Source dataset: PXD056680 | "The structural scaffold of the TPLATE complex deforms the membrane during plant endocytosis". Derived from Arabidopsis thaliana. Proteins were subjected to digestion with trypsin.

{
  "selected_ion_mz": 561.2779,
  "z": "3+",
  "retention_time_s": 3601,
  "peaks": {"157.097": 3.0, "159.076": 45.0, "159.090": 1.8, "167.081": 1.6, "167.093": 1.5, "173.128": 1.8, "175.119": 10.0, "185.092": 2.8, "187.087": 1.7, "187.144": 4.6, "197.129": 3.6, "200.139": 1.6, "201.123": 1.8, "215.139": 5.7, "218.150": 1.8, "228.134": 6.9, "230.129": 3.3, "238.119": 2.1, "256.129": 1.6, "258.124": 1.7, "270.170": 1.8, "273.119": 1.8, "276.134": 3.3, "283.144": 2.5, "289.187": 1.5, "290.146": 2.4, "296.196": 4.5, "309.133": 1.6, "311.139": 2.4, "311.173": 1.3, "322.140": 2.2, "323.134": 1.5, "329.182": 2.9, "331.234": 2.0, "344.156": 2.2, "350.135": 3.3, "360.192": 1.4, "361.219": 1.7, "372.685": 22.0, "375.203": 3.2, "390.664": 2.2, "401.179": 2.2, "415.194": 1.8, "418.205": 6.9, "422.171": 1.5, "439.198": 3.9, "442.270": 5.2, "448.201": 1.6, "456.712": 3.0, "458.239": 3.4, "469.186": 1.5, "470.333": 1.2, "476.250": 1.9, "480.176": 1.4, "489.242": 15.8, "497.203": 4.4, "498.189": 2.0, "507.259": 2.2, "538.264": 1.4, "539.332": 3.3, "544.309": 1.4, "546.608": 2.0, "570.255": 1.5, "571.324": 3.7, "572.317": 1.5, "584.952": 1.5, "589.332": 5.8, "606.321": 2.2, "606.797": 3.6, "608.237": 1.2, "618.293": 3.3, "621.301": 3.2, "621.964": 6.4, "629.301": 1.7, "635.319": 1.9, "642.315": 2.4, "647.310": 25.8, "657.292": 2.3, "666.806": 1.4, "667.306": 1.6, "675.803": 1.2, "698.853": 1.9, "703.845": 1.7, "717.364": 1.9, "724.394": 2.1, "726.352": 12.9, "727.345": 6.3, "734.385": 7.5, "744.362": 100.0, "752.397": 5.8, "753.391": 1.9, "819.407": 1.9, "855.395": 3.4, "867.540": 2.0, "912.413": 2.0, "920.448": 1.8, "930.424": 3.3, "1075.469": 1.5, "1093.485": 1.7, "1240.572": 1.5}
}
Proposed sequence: LTVQFYE[Carbamidomethyl]PSAAQDR - high, 90%
PTMs: carbamidomethylation on E7 | Formula: C74H112N20O25 | Monoisotopic mass: 1680.8107 Da | Backbone bonds with an ion: 10 of 13 | Measured neutral mass: 1680.812 Da | Order not shown by the fragments: L1-T2, V3-Q4, S9-A10
Annotated peaks:
ion	m/z
int. PS-CO	157.10
int. SA	159.08
int. PS-H2O	167.08
int. TV-CO	173.13
y1	175.12
int. PS	185.09
a2	187.14
b2-H2O	197.13
int. VQ-CO	200.14
int. TV	201.12
b2	215.14
int. VQ	228.13
int. PSA-H2O	238.12
int. PSA	256.13
y2-NH3	273.12
int. QF	276.13
int. FY-CO	283.14
y2	290.15
b3-H2O	296.20
int. FY	311.14
int. TVQ-H2O	311.17
int. YE[Carbamidomethyl]-CO	322.14
int. TVQ	329.18
int. YE[Carbamidomethyl]	350.14
y7++	372.69
int. VQF	375.20
y3-NH3	401.18
y3	418.21
int. QFY	439.20
b4	442.27
y8-H2O++	456.71
int. TVQF	476.25
y4	489.24
int. FYE[Carbamidomethyl]	497.20
int. VQFY	538.26
int. PSAAQD	570.26
b5-H2O	571.32
b5	589.33
y6-H2O	629.30
y6	647.31
y11-H2O++	675.80
y7-H2O	726.35
b6-H2O	734.39
y7	744.36
b6	752.40
y8-H2O	912.41
b7-H2O	920.45
y8	930.42
y9	1093.49